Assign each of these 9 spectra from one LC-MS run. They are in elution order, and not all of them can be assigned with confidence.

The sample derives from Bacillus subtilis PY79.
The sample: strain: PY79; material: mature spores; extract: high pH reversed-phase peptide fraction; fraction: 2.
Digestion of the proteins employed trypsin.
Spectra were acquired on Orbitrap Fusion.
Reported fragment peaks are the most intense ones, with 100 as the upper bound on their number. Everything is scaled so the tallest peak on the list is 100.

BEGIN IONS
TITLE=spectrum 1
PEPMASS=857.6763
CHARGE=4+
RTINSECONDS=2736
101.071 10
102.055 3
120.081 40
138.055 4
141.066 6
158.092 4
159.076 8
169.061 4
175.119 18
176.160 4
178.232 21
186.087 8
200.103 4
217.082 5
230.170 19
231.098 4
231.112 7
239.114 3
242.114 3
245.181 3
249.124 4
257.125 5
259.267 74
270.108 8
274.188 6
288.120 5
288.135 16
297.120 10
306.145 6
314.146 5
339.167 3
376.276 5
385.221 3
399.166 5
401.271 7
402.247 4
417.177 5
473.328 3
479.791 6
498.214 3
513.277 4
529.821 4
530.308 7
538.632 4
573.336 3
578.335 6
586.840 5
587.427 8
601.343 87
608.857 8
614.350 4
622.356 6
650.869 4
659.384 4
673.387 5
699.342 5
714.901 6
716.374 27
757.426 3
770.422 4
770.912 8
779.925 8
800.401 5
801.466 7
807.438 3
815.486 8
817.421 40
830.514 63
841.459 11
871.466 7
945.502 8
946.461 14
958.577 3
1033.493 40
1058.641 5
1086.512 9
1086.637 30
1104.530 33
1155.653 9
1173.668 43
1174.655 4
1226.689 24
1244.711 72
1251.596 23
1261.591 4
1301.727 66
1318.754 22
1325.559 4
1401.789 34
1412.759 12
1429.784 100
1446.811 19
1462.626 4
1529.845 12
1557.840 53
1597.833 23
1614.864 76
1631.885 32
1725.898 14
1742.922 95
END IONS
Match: (tmt)-K(tmt)QN(deam)QQSAGQQGQFGTEFASETDAQQVR
ID confidence: 85%
Alternative assignments: (tmt)-K(tmt)Q(deam)NQQSAGQQGQFGTEFASETDAQQVR - 10%
Positional isomers that this scan does not fully resolve.
Molecular formula: C138[13C]8H229N41[15N]2O52
Calculated mass: 3426.6806 Da
Precursor neutral mass: 3426.676 Da
Interpreted peaks, assuming the first: 1429.784 b9, 1742.922 b12, 601.343 y5, 1614.864 b11, 1244.711 b7, 1301.727 b8, 830.514 b3, 1557.840 b10, 1173.668 b6, 1033.493 y9, 120.081 imm. F, 817.421 y7, 1401.789 a9, 1104.530 y10, 1086.637 b5, 716.374 y6, 1226.689 b7-H2O, 1251.596 y11, 1597.833 b11-NH3, 230.170 tag ion, 175.119 y1, 288.135 int FGT-H2O, 946.461 y8, 1725.898 b12-NH3, 1412.759 b9-NH3, 1529.845 a10, 101.071 imm. Q, 1155.653 b6-H2O, 1086.512 y10-H2O, 186.087 int GQ, 270.108 int GTE-H2O, 587.427 b1, 159.076 int SA, 945.502 b13^2, 770.912 b10-NH3^2, 530.308 y4, 479.791 b4^2, 274.188 y2, 141.066 int SA-H2O, 578.335 b6-H2O^2, 306.145 int FGT, 699.342 y6-NH3, 800.401 y7-NH3, 1058.641 a5, 314.146 int GQQ, 217.082 int SE, 257.125 int QQ, 288.120 int GTE, 770.422 b10-H2O^2, 231.098 int TE, 158.092 y1-NH3, 614.350 b7-NH3^2, 402.247 y3, 513.277 y4-NH3, 200.103 int AQ, 958.577 b4, 102.055 imm. E, 385.221 y3-NH3

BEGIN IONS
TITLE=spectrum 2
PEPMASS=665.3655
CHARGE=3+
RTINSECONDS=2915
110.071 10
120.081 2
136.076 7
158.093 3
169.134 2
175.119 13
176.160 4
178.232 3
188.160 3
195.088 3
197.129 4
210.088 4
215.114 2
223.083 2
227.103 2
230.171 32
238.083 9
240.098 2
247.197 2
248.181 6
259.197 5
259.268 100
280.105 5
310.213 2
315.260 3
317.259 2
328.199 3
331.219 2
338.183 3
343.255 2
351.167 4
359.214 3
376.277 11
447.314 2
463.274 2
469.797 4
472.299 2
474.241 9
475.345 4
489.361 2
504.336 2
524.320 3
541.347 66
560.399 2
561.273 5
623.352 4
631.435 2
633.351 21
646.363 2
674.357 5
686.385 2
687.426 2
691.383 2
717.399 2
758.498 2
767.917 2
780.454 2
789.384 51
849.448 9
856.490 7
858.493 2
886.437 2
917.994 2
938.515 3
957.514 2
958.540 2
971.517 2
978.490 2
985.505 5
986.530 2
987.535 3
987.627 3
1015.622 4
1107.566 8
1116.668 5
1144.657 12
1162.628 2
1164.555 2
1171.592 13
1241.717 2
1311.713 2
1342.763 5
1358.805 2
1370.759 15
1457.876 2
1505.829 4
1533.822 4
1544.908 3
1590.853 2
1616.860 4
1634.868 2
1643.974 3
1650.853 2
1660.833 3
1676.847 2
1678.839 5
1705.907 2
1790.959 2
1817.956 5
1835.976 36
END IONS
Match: (tmt)-LEK(tmt)GEEPEYTALR at M+1
ID confidence: 90%
Molecular formula: C83[13C]8H147N19[15N]2O28
Calculated mass: 1992.0934 Da
Precursor neutral mass: 1993.075 Da (M+1 peak)
Interpreted peaks: 230.171 tag ion, 1370.759 b8, 175.119 y1, 1144.657 b6, 849.448 y7, 136.076 imm. Y, 1116.668 a6, 1342.763 a8, 1015.622 b5, 1533.822 b9, 1616.860 b10-H2O, 1505.829 a9, 623.352 y5, 987.627 a5, 315.260 a1, 158.093 y1-NH3, 1634.868 b10, 1650.853 y12, 472.299 b2, 978.490 y8, 1241.717 b7, 1164.555 y10, 343.255 b1, 1705.907 b11

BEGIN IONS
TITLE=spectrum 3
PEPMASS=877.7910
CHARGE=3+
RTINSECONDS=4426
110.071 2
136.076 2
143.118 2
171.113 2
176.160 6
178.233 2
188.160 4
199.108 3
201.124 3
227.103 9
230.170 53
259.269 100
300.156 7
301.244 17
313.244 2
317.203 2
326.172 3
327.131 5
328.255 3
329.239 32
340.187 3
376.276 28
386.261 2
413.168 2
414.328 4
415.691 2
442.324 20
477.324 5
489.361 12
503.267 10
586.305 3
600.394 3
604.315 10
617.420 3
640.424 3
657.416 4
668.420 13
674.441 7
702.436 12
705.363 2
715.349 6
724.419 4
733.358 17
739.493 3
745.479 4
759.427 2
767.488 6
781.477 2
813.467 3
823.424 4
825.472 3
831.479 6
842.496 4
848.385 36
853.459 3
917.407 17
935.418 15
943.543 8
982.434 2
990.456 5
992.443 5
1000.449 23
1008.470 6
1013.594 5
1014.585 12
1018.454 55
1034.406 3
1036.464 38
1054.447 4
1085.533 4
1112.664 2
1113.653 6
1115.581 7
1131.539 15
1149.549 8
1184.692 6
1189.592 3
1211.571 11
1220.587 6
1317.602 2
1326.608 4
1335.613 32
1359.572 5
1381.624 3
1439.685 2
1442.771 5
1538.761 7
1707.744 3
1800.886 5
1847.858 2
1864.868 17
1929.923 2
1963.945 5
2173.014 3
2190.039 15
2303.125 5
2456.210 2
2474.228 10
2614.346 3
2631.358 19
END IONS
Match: (tmt)-VLPEVPNDVIDNEDEPQTK(tmt) with a sodium ion in place of a proton (+21.982 Da); the site is not settled
ID confidence: 90%
Precursor neutral mass: 2630.351 Da
Interpreted peaks: 230.170 tag ion, 329.239 b1, 376.276 y1, 442.324 b2, 2631.358 prec, 1864.868 y14, 301.244 a1, 2190.039 y17, 668.420 b4, 702.436 y4, 1538.761 y11, 767.488 b5, 831.479 y5, 1442.771 b11, 2303.125 y18, 1800.886 b14, 477.324 y2, 1963.945 y15, 327.131 int PND, 414.328 a2, 1326.608 y9, 813.467 y5-H2O, 2173.014 y17-NH3, 1189.592 y8, 739.493 a5, 640.424 a4, 326.172 int PEV, 340.187 int LPE, 1929.923 b15, 1847.858 y14-NH3, 1439.685 y10

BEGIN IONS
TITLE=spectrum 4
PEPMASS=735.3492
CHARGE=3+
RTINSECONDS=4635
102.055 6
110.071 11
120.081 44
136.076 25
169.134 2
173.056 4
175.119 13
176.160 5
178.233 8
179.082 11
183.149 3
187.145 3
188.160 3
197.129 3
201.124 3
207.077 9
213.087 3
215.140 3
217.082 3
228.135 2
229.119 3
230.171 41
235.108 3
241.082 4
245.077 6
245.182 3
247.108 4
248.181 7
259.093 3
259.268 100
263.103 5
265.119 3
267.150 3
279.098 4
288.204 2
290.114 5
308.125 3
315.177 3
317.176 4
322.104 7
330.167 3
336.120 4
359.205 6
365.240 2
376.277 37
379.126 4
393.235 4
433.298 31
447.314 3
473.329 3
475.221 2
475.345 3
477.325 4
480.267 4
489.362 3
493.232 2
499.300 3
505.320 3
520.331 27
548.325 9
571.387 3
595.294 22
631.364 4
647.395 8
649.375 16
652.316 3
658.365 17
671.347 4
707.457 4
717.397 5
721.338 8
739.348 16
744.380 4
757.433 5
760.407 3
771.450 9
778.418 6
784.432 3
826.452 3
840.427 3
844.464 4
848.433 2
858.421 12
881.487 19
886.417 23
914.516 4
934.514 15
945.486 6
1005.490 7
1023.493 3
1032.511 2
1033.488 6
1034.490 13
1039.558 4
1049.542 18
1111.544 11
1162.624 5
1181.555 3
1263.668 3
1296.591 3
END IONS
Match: (tmt)-YSN(deam)GSFFFDEEESGK(tmt) at M+2
ID confidence: 90%
Molecular formula: C94[13C]8H142N18[15N]2O34
Calculated mass: 2201.0206 Da
Precursor neutral mass: 2203.026 Da (M+2 peak)
Interpreted peaks: 120.081 imm. F, 230.171 tag ion, 376.277 y1, 433.298 y2, 520.331 y3, 136.076 imm. Y, 886.417 b6, 595.294 b3, 649.375 y4, 739.348 b5, 1034.490 b7 isotope, 858.421 a6, 721.338 b5-H2O, 1005.490 a7, 102.055 imm. E, 778.418 y5, 1033.488 b7, 480.267 b2, 393.235 b1, 631.364 y4-H2O, 652.316 b4, 760.407 y5-H2O, 365.240 a1

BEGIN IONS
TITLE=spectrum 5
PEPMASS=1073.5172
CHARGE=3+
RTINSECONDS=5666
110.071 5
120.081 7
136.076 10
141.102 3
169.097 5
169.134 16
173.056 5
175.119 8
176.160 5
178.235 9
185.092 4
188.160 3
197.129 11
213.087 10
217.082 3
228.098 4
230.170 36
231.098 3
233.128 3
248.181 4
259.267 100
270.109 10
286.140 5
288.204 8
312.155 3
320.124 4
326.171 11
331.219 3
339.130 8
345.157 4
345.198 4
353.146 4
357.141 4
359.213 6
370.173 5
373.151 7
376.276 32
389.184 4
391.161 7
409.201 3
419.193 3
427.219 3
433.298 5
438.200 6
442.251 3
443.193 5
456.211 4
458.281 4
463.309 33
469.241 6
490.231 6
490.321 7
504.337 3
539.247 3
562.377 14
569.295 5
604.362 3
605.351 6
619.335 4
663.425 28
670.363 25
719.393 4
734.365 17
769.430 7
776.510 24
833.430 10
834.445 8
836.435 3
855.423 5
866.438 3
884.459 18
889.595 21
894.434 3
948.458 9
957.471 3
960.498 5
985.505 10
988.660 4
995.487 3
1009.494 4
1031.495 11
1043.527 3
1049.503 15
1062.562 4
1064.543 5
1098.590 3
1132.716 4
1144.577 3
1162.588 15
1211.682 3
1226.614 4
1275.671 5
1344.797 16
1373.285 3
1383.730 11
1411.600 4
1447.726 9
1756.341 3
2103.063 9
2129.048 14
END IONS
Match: (tmt)-DIFNM(ox)N(deam)DEGEPASNVIYDLTENNK(tmt) at M+1
ID confidence: 70%
Alternative assignments: (tmt)-DIFNM(ox)NDEGEPASNVIYDLTENNK(tmt) at M+2 - 10%; (tmt)-DIFNM(ox)NDEGEPASN(deam)VIYDLTENNK(tmt) at M+1 - 10%
Deamidation and a 13C precursor both add about 1 Da.
Precursor neutral mass: 3217.530 Da (M+1 peak)
Interpreted peaks, assuming the first: 230.170 tag ion, 376.276 y1, 136.076 imm. Y, 834.445 y5, 490.321 y2, 120.081 imm. F, 605.351 b3, 1411.600 b10, 719.393 b4, 458.281 b2, 1062.562 y7, 345.198 b1, 604.362 y3, 866.438 b5

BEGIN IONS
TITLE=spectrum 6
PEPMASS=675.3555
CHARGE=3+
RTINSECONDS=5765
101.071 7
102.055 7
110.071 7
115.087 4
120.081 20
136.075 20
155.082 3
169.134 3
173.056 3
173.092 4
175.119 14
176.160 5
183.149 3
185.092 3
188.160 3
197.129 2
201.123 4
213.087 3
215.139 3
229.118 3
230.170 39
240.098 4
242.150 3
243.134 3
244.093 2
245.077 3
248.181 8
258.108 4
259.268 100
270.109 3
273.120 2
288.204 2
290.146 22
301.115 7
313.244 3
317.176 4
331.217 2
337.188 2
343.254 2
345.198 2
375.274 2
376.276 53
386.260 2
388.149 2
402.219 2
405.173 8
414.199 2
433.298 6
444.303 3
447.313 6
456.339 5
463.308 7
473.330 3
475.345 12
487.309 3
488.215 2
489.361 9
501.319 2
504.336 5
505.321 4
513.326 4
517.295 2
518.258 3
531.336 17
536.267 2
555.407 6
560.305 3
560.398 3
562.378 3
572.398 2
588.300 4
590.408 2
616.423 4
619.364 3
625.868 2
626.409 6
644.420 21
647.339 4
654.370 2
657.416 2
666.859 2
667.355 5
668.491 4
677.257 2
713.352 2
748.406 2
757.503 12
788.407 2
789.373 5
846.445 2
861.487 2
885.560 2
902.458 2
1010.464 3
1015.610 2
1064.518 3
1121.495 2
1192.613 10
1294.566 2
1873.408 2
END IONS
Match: (tmt)-TISIIQEAEQYIN(deam)DR at M+1
ID confidence: 85%
Molecular formula: C85[13C]4H144N21[15N]O31
Calculated mass: 2022.0472 Da
Precursor neutral mass: 2023.045 Da (M+1 peak)
Interpreted peaks: 230.170 tag ion, 290.146 y2, 644.420 b4, 136.075 imm. Y, 531.336 b3, 175.119 y1, 757.503 b5, 405.173 y3, 102.055 imm. E, 101.071 imm. Q, 626.409 b4-H2O, 616.423 a4, 513.326 b3-H2O, 444.303 b2, 518.258 y4, 331.217 b1, 273.120 y2-NH3, 885.560 b6, 388.149 y3-NH3

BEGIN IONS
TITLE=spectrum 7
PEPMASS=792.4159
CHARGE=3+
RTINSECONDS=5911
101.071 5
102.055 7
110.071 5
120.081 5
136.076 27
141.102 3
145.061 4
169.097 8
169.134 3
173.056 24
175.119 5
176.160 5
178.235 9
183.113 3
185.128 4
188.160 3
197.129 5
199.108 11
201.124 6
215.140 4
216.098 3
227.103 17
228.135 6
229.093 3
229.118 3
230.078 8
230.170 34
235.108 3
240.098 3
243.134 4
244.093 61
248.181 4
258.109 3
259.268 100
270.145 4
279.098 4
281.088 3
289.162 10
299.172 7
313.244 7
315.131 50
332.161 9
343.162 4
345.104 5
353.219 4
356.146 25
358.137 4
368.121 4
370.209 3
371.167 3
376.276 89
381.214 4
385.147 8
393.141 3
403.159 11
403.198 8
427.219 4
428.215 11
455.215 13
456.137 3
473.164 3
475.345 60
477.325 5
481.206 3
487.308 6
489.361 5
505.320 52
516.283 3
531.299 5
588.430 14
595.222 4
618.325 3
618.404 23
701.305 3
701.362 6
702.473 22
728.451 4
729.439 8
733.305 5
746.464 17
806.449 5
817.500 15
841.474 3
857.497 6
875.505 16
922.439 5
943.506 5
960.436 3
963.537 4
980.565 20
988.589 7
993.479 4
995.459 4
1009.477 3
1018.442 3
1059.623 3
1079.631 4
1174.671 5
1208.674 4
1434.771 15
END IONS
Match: GANDDITPAYALNALEQIEK(tmt)
ID confidence: 98%
Molecular formula: C101[13C]4H168N25[15N]O36
Calculated mass: 2374.2219 Da
Precursor neutral mass: 2374.226 Da
Interpreted peaks: 376.276 y1, 505.320 y2, 230.170 tag ion, 136.076 imm. Y, 618.404 y3, 746.464 y4, 875.505 y5, 428.215 int NALE, 332.161 int PAY, 403.198 int PAYA, 729.439 y4-NH3, 988.589 y6, 299.172 int ALN, 102.055 imm. E, 487.308 y2-H2O, 857.497 y5-H2O, 101.071 a2, 345.104 int NDD, 358.137 b4, 427.219 int DITP, 270.145 int TPA, 728.451 y4-H2O, 1059.623 y7, 473.164 b5, 456.137 b5-NH3, 370.209 int ALNA, 1018.442 b10, 516.283 int PAYAL

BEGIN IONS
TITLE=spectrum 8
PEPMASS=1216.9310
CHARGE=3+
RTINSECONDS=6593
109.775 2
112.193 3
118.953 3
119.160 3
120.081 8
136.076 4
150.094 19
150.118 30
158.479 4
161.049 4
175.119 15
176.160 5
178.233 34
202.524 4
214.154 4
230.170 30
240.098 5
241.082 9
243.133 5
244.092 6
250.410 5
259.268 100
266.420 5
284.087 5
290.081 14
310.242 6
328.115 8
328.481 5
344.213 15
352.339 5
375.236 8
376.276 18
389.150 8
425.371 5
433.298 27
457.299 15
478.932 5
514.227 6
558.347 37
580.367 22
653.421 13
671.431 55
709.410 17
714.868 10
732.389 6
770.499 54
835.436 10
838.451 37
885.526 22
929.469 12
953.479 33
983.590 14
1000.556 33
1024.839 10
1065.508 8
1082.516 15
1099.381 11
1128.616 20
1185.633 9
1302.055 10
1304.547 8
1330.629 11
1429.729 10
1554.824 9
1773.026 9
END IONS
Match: (tmt)-NITIVDDQGNEQLC(cam)EVLFTFEN(deam)EEFGK(tmt) at M+1
ID confidence: 90%
Molecular formula: C155[13C]8H249N35[15N]2O55S
Calculated mass: 3646.7755 Da
Precursor neutral mass: 3647.771 Da (M+1 peak)
Interpreted peaks: 671.431 b4, 770.499 b5, 838.451 y5, 558.347 b3, 1000.556 b7, 953.479 y6, 230.170 tag ion, 433.298 y2, 885.526 b6, 580.367 y3, 1128.616 b8, 376.276 y1, 709.410 y4, 344.213 b1, 457.299 b2, 1082.516 y7, 290.081 int C(cam)E, 653.421 b4-H2O, 1330.629 y9, 1185.633 b9, 389.150 int C(cam)EV, 120.081 imm. F, 244.092 int DQ

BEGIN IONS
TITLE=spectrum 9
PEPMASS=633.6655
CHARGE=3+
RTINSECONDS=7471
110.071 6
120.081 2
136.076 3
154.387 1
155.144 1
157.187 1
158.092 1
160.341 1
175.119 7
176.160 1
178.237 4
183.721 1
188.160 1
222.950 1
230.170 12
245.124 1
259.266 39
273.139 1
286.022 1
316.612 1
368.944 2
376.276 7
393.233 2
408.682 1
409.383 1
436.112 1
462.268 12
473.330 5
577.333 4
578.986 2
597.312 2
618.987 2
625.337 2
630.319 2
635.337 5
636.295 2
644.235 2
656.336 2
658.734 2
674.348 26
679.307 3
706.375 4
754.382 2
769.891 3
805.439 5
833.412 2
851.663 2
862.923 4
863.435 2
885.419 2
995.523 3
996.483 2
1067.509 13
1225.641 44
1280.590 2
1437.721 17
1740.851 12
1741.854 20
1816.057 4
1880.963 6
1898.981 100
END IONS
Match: (tmt)-YGANAVVIADPDTVSR plus a sodium ion in place of a proton (+21.982 Da), site not determined
ID confidence: 40%
Precursor neutral mass: 1897.975 Da
Interpreted peaks: 1898.981 prec, 1225.641 b10, 674.348 y6, 1437.721 b12, 230.170 tag ion, 462.268 y4, 175.119 y1, 805.439 b6, 635.337 b4, 706.375 b5, 136.076 imm. Y, 656.336 y6-H2O, 597.312 y11^2, 393.233 b1, 245.124 y2-NH3, 158.092 y1-NH3